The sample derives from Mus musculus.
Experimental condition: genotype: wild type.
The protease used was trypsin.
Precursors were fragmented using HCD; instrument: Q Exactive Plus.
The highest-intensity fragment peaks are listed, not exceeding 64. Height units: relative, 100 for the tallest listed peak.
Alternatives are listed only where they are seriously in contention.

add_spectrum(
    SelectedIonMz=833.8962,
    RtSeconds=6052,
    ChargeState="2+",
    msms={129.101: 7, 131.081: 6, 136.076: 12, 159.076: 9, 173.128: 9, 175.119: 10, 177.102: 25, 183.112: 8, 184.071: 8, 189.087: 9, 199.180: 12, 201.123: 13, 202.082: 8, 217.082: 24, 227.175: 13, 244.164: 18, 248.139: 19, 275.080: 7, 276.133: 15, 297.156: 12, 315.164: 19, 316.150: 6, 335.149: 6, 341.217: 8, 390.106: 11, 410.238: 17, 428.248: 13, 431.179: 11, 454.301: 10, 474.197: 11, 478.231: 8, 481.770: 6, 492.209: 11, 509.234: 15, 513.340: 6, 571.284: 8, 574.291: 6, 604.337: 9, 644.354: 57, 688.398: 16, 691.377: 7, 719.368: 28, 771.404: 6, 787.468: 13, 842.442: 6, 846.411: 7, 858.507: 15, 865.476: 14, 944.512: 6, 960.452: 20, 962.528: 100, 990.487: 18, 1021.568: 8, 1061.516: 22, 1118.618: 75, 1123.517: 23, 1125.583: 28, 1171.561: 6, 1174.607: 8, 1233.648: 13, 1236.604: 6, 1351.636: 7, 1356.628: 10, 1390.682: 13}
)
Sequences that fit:
#1 SEVDLYNSDPLVC[Carbamidomethyl]R [0.90]
Modified residues: carbamidomethylation on C13
Formula: C70H111N19O26S
Protein's organism: Mus musculus
Measured neutral mass: 1665.778 Da
Order not fixed by the main ion series: S1-E2, S8-D9, P10-V12
Matched peaks: 175.12 = y1, 335.15 = y2, 644.35 = y5, 846.41 = y7, 960.45 = y8, 1123.52 = y9, 1236.60 = y10, 1351.64 = y11, 217.08 = b2, 316.15 = b3, 431.18 = b4, 189.09 = a2, 478.23 = int LYNS, 136.08 = imm(Y)
Further peaks fit a co-eluting peptide: LINSLYPPGQEPIPK/2 at m/z 833.46, with 227.18 = b2, 244.16 = y2, 341.22 = b3, 428.25 = b4, 454.30 = y4, 865.48 = y8, 962.53 = y9